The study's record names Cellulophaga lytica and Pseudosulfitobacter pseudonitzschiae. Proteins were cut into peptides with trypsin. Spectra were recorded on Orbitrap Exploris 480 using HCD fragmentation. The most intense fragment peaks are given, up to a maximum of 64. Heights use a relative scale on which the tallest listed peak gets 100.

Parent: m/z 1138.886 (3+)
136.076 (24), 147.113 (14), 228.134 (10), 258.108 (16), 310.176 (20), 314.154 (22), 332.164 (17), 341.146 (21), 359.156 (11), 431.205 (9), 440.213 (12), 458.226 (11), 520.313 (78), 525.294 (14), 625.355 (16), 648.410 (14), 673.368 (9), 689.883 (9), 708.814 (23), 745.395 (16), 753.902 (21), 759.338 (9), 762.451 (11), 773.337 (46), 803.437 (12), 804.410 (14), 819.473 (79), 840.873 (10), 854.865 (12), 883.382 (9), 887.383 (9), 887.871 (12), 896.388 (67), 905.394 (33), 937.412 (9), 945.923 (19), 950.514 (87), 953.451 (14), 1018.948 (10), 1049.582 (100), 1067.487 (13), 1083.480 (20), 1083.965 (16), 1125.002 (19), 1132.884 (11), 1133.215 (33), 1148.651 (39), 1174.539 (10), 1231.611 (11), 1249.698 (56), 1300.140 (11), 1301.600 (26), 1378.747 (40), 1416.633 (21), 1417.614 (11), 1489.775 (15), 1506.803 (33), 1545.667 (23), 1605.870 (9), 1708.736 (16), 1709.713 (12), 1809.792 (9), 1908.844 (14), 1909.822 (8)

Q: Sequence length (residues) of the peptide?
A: Length: 29 residues.

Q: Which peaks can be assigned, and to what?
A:
y(1) +K 147.113
y(2) +Y 310.176
y(4) +PL 520.313
y(5) +K 648.410
y(6) +N 762.451
y(7) +G 819.473
y(8) +M 950.514
y(9) +V 1049.582
y(9)++ 525.294
y(10) +V 1148.651
y(11) +T 1249.698
y(11)++ 625.355
y(12) +E 1378.747
y(12)++ 689.883
y(13) +Q 1506.803
y(13)++ 753.902
y(14) +V 1605.870
y(14)++ 803.437
y(21)++ 1231.611
y(22)++ +H 1300.140
b(3) +MSI 332.164
b(8) 953.451
b(9) +N 1067.487
b(11) +AY 1301.600
b(12) +D 1416.633
b(12)++ 708.814
b(13) +E 1545.667
b(13)++ 773.337
b(14) +Y 1708.736
b(14)++ 854.865
b(15) +T 1809.792
b(15)++ 905.394
b(16) +V 1908.844
b(17)++ +Q 1018.948
b(18)++ +E 1083.480
y(13)-NH3 1489.775
y(13)-NH3++ 745.395
b(3)-H2O 314.154
b(15)-H2O++ 896.388
b(16)-H2O++ 945.923
b(19)-H2O++ 1125.002
b(20)-H2O++ 1174.539
precursor-H2O+++ 1132.884
precursor-NH3+++ 1133.215
internal VQ 228.134
internal EQ 258.108
internal QET-H2O 341.146
internal QET 359.156
internal MGNK 431.205
internal TVQE 458.226
imm(Y) 136.076

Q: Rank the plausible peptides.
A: MSILEQNHNAYDEYTVQETVVMGNKPLYK
Confidence in the match: 0.99
Runners-up: none

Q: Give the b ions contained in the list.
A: b3, b8, b9, b11, b12, b13, b14, b15, b16, b17 and b18.